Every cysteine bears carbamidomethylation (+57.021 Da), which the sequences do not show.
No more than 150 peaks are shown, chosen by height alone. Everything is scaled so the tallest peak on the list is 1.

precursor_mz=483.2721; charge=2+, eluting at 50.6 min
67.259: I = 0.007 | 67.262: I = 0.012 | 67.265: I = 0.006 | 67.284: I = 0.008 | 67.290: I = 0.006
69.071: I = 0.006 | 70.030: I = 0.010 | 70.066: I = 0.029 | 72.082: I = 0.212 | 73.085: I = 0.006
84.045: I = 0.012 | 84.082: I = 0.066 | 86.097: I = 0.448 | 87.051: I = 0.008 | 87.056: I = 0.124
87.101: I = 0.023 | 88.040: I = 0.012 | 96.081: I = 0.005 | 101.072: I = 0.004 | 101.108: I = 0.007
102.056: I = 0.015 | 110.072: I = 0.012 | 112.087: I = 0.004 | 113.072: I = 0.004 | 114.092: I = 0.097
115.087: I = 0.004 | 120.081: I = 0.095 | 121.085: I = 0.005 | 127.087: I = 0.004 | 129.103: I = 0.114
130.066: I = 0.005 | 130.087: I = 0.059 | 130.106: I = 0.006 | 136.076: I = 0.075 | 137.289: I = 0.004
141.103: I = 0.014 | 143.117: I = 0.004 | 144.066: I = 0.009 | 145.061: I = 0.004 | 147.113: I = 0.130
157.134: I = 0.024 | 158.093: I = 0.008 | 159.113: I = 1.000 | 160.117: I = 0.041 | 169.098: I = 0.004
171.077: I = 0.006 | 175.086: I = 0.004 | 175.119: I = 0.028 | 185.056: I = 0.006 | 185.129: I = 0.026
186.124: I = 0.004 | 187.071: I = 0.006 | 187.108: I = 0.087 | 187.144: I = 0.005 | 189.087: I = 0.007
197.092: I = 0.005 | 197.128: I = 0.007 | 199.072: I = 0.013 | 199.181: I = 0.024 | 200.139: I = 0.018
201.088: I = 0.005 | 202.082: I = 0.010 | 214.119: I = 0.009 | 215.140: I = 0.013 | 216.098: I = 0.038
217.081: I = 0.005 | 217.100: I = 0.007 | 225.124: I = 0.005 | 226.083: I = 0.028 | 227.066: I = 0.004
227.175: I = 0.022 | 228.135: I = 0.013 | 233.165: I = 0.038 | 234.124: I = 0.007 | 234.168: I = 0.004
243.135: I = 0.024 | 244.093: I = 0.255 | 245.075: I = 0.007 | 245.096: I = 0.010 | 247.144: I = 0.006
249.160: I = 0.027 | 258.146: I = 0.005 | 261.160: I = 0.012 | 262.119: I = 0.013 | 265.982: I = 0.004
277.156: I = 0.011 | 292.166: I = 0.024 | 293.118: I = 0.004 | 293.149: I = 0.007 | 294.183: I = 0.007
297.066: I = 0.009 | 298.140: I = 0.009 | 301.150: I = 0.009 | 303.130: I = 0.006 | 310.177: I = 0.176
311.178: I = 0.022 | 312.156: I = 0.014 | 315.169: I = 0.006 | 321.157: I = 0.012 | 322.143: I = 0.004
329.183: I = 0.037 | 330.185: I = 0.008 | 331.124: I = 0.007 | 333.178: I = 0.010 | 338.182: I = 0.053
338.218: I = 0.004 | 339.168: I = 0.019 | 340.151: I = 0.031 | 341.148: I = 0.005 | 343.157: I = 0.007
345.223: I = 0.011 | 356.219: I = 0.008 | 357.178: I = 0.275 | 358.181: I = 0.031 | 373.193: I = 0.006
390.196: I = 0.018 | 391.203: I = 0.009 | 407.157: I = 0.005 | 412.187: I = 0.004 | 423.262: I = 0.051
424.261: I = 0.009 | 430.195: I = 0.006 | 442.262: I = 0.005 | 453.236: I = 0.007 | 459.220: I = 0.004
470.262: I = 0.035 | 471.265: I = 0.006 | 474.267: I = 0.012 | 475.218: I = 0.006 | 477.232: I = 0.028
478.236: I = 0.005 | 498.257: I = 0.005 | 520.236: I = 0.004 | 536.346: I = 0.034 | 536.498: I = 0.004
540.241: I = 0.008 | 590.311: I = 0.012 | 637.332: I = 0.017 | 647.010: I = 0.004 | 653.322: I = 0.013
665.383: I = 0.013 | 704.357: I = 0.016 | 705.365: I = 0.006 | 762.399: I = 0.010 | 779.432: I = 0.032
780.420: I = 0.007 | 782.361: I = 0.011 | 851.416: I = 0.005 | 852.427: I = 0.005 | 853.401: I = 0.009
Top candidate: SVNELIYK (prob. 99%)
PTMs: none
Chemical formula: C44H72N10O14
Error: +6.9 ppm
Backbone bonds with an ion: 6 of 7
Protein: Large ribosomal subunit protein uL30 (RPL7, P18124)
Position in protein: 149-156
Neutral mass: 964.530 Da
Peak assignments: {"147.113": "y1", "310.177": "y2", "423.262": "y3", "536.346": "y4", "665.383": "y5", "779.432": "y6", "187.108": "b2", "301.150": "b3", "430.195": "b4", "129.103": "y1-H2O", "130.087": "y1-NH3", "292.166": "y2-H2O", "293.149": "y2-NH3", "762.399": "y6-NH3", "169.098": "b2-H2O", "412.187": "b4-H2O", "159.113": "a2", "474.267": "parent-H2O++", "186.124": "internal-VN-CO", "199.181": "internal-LI-CO", "214.119": "internal-VN", "215.140": "internal-EL-CO", "216.098": "internal-NE-CO", "225.124": "internal-EL-H2O", "226.083": "internal-NE-H2O", "227.175": "internal-LI", "243.135": "internal-EL", "244.093": "internal-NE", "249.160": "internal-IY-CO", "277.156": "internal-IY", "339.168": "internal-NEL-H2O", "356.219": "internal-ELI", "357.178": "internal-NEL", "470.262": "internal-NELI", "72.082": "Imm-V", "84.045": "Imm-E-H2O", "84.082": "Imm-K-NH3", "86.097": "Imm-L/I", "87.056": "Imm-N", "101.108": "Imm-K", "102.056": "Imm-E", "136.076": "Imm-Y", "73.085": "Imm-V 13C", "87.101": "Imm-L/I 13C", "130.106": "y1-H2O 13C", "160.117": "a2 13C", "217.100": "internal-NE-CO 13C", "245.096": "internal-NE 13C", "311.178": "y2 13C", "358.181": "internal-NEL 13C", "471.265": "internal-NELI 13C"}

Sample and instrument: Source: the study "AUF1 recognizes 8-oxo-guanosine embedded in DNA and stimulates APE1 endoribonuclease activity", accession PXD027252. Taxonomy: Homo sapiens. Experimental condition: treatment: bait: dsDNA with 8-oxo-riboG. Digested with trypsin. Data were collected with HCD fragmentation on Q Exactive.